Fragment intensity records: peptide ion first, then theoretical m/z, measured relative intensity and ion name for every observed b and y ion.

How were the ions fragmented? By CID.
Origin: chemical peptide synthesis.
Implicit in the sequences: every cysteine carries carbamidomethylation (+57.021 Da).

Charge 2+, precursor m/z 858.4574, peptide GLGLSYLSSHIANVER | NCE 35
304.162, 2 y2
341.218, 1 b4
403.230, 7 y3
428.250, 2 b5
463.246, 1 y8^2+
506.762, 3 y9^2+
508.264, 1 b10^2+
517.273, 14 y4
563.304, 5 y10^2+
588.310, 39 y5
591.314, 7 b6
600.325, 1 b12^2+
644.836, 10 y11^2+
657.346, 1 b13^2+
688.352, 26 y12^2+
701.394, 27 y6
704.398, 4 b7
706.880, 1 b14^2+
744.894, 9 y13^2+
771.402, 1 b15^2+
773.405, 39 y14^2+
791.430, 3 b8
829.947, 3 y15^2+
838.453, 29 y7
878.462, 1 b9
925.485, 41 y8
1012.517, 100 y9
1015.521, 16 b10
1125.601, 50 y10
1128.605, 27 b11
1199.642, 12 b12
1288.664, 19 y11
1313.685, 5 b13
1375.696, 24 y12
1412.753, 6 b14
1488.781, 1 y13
1541.796, 8 b15
1545.802, 1 y14

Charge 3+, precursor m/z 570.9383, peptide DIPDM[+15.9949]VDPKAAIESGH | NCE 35
213.098, 1 y2
215.090, 1 y4^2+
229.118, 5 b2
300.130, 1 y3
307.151, 1 y6^2+
326.171, 1 b3
342.669, 1 y7^2+
406.717, 1 y8^2+
429.173, 1 y4
441.198, 1 b4
512.757, 2 y10^2+
514.242, 1 b9^2+
542.257, 3 y5
549.760, 2 b10^2+
562.291, 3 y11^2+
585.279, 1 b11^2+
588.233, 1 b5
613.294, 1 y6
635.808, 1 y12^2+
641.821, 1 b12^2+
684.331, 1 y7
687.302, 1 b6
693.322, 2 y13^2+
706.342, 1 b13^2+
741.848, 100 y14^2+
749.858, 1 b14^2+
778.369, 1 b15^2+
798.390, 1 y15^2+
802.329, 2 b7
812.426, 1 y8
899.382, 1 b8
909.479, 1 y9
1024.506, 1 y10
1027.476, 1 b9
1098.514, 1 b10
1123.574, 1 y11
1169.551, 1 b11
1282.635, 1 b12

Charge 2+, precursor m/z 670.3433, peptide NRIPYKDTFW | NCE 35
205.097, 9 y1
271.151, 75 b2
352.166, 33 y2
384.235, 100 b3
430.203, 7 y6^2+
444.240, 24 b7^2+
453.213, 4 y3
481.288, 11 b4
494.764, 22 b8^2+
535.271, 3 y8^2+
568.240, 57 y4
568.298, 57 b9^2+
644.352, 75 b5
696.335, 15 y5
772.446, 63 b6
859.398, 5 y6
887.473, 59 b7
956.451, 44 y7
988.521, 23 b8
1069.535, 14 y8
1135.589, 17 b9

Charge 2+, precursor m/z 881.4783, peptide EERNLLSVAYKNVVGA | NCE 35
246.145, 1 y3
259.092, 1 b2
345.213, 1 y4
411.229, 1 y8^2+
415.194, 3 b3
459.256, 2 y5
471.256, 2 b8^2+
504.280, 1 y10^2+
529.237, 4 b4
587.351, 18 y6
588.306, 5 b10^2+
617.364, 1 y12^2+
642.321, 12 b5
652.354, 7 b11^2+
674.385, 3 y13^2+
709.375, 37 b12^2+
750.414, 38 y7
752.436, 14 y14^2+
755.405, 64 b6
758.910, 38 b13^2+
808.444, 46 b14^2+
816.957, 59 y15^2+
821.452, 27 y8
836.954, 38 b15^2+
842.437, 28 b7
920.520, 8 y9
941.505, 100 b8
1007.552, 17 y10
1012.542, 77 b9
1120.636, 7 y11
1175.605, 89 b10
1233.720, 2 y12
1303.700, 38 b11
1347.763, 3 y13
1417.743, 3 b12
1516.812, 1 b13

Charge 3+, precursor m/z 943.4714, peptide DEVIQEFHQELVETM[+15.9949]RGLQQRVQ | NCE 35
344.145, 6 b3
386.227, 1 y6^2+
402.246, 1 y3
457.229, 3 b4
492.789, 1 y8^2+
530.305, 1 y4
563.762, 1 b9^2+
566.306, 1 y9^2+
585.288, 4 b5
616.830, 4 y10^2+
628.283, 1 b10^2+
658.363, 1 y5
681.351, 3 y11^2+
684.825, 1 b11^2+
714.330, 2 b6
730.886, 2 y12^2+
734.359, 1 b12^2+
771.447, 2 y6
787.428, 5 y13^2+
798.881, 1 b13^2+
828.469, 2 y7
849.404, 1 b14^2+
851.949, 3 y14^2+
861.399, 2 b7
915.978, 16 y15^2+
922.922, 100 b15^2+
984.508, 22 y16^2+
984.570, 22 y8
998.458, 3 b8
1000.973, 1 b16^2+
1029.484, 1 b17^2+
1058.042, 26 y17^2+
1086.026, 1 b18^2+
1126.516, 2 b9
1131.605, 1 y9
1150.055, 1 b19^2+
1232.653, 1 y10
1255.559, 2 b10
1292.135, 1 b21^2+
1292.669, 1 y21^2+
1357.190, 1 y22^2+
1361.695, 1 y11
1368.643, 1 b11
1460.764, 1 y12
1467.711, 1 b12
1573.848, 1 y13
1596.754, 1 b13
1697.802, 1 b14
1702.891, 1 y14
1830.949, 1 y15